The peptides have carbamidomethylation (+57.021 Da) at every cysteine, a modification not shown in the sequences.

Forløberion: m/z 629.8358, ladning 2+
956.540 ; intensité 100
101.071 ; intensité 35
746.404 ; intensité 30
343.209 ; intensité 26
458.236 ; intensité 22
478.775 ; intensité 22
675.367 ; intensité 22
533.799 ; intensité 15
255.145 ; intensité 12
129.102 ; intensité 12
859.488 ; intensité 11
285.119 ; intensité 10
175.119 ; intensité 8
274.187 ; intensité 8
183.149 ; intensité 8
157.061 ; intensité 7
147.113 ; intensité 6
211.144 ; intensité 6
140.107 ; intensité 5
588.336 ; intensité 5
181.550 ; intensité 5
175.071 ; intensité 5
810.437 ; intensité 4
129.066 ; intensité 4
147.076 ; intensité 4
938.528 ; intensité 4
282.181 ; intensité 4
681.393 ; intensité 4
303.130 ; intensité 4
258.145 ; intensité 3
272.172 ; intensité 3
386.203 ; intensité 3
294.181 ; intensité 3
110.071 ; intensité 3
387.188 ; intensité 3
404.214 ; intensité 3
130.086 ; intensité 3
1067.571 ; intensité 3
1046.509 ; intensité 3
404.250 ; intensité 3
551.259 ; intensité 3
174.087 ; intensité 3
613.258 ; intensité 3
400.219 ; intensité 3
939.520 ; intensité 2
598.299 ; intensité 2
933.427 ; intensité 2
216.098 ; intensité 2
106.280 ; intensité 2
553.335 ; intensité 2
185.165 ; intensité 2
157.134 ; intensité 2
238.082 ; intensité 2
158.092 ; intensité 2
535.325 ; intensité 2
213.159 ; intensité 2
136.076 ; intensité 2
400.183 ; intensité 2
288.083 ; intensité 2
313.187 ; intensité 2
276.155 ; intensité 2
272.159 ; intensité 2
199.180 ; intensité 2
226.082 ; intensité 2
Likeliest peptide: SSQPLASK[+56.0262]QEK
Conf.: fairly high, 90%
Molecular formula: C53H91N15O20
Theoretical neutral mass: 1257.6565 Da
Organism: Homo sapiens
Peak assignments:
y1: 147.11
y2: 276.16
y3: 404.21
y4: 588.34
y5: 675.37
y6: 746.40
y7: 859.49
y8: 956.54
y8^2+: 478.78
b2: 175.07
b3: 303.13
b4: 400.18
y1-18: 129.10
y1-17: 130.09
y2-18: 258.15
y3-18: 386.20
y3-17: 387.19
y8-18: 938.53
y8-17: 939.52
y9-17: 1067.57
y9-18^2+: 533.80
b2-18: 157.06
b3-18: 285.12
a2: 147.08
PL-28 internal: 183.15
PL internal: 211.14
SQ internal: 216.10
SK[+56.0262] internal: 272.16
PLA internal: 282.18
K[+56.0262]Q internal: 313.19
SK[+56.0262]Q internal: 400.22
PLASK[+56.0262] internal: 553.34
PLASK[+56.0262]Q internal: 681.39
Q immonium: 101.07

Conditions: The study covers Escherichia coli and Homo sapiens. Recorded for this sample: strain: A549; material: cells; treatment: no fixation; dose: 1 mM labeling reagent; time: 30 min labeling; medium: Ham's F-12K with 10% FBS. The digesting enzyme was trypsin. The measurements used Orbitrap Eclipse as the mass spectrometer and HCD for fragmentation.